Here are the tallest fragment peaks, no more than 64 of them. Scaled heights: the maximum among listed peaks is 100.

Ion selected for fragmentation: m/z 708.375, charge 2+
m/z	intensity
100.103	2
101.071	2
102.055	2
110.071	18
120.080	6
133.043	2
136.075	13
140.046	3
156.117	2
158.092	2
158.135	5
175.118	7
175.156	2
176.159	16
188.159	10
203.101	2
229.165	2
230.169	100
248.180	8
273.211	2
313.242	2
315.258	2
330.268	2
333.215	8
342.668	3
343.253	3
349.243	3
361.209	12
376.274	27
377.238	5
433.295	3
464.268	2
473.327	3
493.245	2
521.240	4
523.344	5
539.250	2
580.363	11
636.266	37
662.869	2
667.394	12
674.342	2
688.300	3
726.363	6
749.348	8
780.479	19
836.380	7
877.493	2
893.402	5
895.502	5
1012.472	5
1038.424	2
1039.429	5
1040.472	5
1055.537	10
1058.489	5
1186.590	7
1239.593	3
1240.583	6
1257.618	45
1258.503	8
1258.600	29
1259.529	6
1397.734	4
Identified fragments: y1 376.274 | y2 523.344 | y3 580.363 | y4 667.394 | y5 780.479 | y6 895.502 | y7 1055.537 | b1 361.209 | b2 521.240 | b3 636.266 | b4 749.348 | b5 836.380 | b6 893.402 | b7 1040.472 | y6-H2O 877.493 | a1 333.215 | a2 493.245 | a7 1012.472 | imm(F) 120.080 | imm(C(cam)) 133.043 | cleaved tag 230.169
First choice: (+229.16)-MC(+57.02)DLSGFK(+229.16)
Confidence: 0.99
Next best: nothing close
Modified residues: a TMT 6/10/11-plex tag on the N-terminus, carbamidomethylation on C2 and a TMT 6/10/11-plex tag on K8
Formula: C56[13C]8H104N12[15N]2O17S2
Calculated monoisotopic mass: 1414.7354 Da
Intensity explained: 53%
Protein: Dynein heavy chain 7, axonemal (NEMVEDRAFT_v1g235331, A7SE81)

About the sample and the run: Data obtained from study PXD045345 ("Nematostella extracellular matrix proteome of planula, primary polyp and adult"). The sample derives from Nematostella vectensis. Sample conditions: material: decellularized mesoglea (extracellular matrix). Proteins were proteolysed with trypsin. Data acquired on Q Exactive.